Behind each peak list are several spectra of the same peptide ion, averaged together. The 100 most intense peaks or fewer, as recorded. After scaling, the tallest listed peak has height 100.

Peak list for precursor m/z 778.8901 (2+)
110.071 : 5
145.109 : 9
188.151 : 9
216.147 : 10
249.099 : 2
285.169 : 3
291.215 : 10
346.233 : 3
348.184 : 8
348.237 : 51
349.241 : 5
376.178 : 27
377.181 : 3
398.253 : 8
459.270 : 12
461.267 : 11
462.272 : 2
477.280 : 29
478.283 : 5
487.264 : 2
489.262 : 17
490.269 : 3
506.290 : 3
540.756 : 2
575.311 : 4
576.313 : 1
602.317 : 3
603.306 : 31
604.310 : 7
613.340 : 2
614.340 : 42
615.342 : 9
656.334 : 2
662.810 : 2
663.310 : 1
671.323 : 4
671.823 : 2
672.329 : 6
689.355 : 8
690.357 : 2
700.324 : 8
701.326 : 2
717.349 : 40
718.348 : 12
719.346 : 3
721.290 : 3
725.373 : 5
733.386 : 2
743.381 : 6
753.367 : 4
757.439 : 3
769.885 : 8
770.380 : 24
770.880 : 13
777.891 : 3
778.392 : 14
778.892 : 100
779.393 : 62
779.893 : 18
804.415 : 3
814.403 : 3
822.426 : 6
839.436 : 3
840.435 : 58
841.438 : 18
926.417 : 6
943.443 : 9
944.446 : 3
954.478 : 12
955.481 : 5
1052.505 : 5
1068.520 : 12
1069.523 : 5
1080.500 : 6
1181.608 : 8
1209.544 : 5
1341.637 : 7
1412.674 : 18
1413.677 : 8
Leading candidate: (itraq4)-AC(cam)LNNPEHEGK(itraq4)
Estimated probability: 99%
Modified residues: an iTRAQ 4-plex tag on the N-terminus, carbamidomethylation on C2 and an iTRAQ 4-plex tag on K11; Calculated monoisotopic mass: 1555.7657 Da; Share of listed intensity explained: 89%; Bond coverage: 10 of 10; Order not fixed by the main ion series: none
Annotation:
prec^2+: 778.892
prec^2+ iso1: 779.393
y(6): 840.435
y(2): 348.237
y(4): 614.340
b(5): 717.349
b(4): 603.306
y(3): 477.280
b(2): 376.178
prec-NH3^2+: 770.380
prec^2+ iso2: 779.893
y(6) iso1: 841.438
b(3): 489.262
prec-NH3^2+ iso1: 770.880
y(3)-H2O: 459.270
y(7): 954.478
b(5) iso1: 718.348
y(8): 1068.520
a(3): 461.267
y(1): 291.215
b(1): 216.147
cleaved tag: 145.109
y(4) iso1: 615.342
a(1): 188.151
b(7): 943.443
a(2): 348.184
y(9): 1181.608
b(5)-NH3: 700.324
a(5): 689.355
prec-H2O^2+: 769.885
y(10): 1341.637
b(4) iso1: 604.310
b(8): 1080.500
y(6)-H2O: 822.426
y(5): 743.381
b(7)-NH3: 926.417
y(7) iso1: 955.481
b(9): 1209.544
y(5)-H2O: 725.373
y(3) iso1: 478.283
Imm-H: 110.071
a(8): 1052.505
y(2) iso1: 349.241
y(8) iso1: 1069.523
a(4): 575.311
y(10)^2+: 671.323
b(3) iso1: 490.269
b(2) iso1: 377.181
b(5) iso2: 719.346
b(7) iso1: 944.446
b(6): 814.403
a(3) iso1: 462.272
y(10)^2+ iso1: 671.823
b(8)^2+: 540.756
b(5)-NH3 iso1: 701.326
a(5) iso1: 690.357
y(10)-NH3^2+: 662.810
a(4) iso1: 576.313
y(10)-NH3^2+ iso1: 663.310

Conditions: The biological source of the sample is Plasmodium falciparum. The spectra were recorded with HCD fragmentation.